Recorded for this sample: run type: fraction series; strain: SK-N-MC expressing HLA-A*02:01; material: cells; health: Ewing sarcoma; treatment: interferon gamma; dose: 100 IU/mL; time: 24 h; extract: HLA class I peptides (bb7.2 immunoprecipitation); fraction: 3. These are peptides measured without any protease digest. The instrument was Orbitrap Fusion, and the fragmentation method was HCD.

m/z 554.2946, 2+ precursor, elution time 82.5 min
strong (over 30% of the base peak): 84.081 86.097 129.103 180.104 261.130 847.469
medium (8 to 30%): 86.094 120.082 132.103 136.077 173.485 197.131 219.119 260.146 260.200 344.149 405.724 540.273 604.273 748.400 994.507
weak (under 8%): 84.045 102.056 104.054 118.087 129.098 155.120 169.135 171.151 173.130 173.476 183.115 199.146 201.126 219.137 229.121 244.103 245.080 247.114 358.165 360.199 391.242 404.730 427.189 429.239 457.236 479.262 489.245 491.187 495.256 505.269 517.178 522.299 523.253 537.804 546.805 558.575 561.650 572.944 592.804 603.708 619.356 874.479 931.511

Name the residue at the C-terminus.
It is leucine or isoleucine (L/I).

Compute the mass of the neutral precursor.
The neutral mass is 1106.575 Da, from (m/z − 1.00728) × 2.

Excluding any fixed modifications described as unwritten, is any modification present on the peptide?
Yes, report oxidation on M2.

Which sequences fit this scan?
#1 IM[+15.9949]VEDIMKL	high, 99%

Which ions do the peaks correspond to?
132.103 → y1
260.200 → y2
391.242 → y3
619.356 → y5
748.400 → y6
847.469 → y7
994.507 → y8
261.130 → b2
360.199 → b3
489.245 → b4
604.273 → b5
197.131 → b2-CH4SO
540.273 → b5-CH4SO
522.299 → parent-CH4SO(2+)
344.149 → int. VED
358.165 → int. EDI
457.236 → int. VEDI
491.187 → int. M[+15.9949]VED
84.045 → Imm-E-H2O
84.081 → Imm-K-NH3
86.097 → Imm-L/I
102.056 → Imm-E
104.054 → Imm-M

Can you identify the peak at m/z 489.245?
Assignment for m/z 489.245: b4, i.e. the first 4 residues (IMVE), charge 1+.

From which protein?
Protein C19orf12 (C19orf12, Q9NSK7), residues 3 to 11.

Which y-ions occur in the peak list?
y1, y2, y3, y5, y6, y7 and y8.

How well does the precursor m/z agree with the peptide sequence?
Computed m/z 554.2931, giving +2.8 ppm error.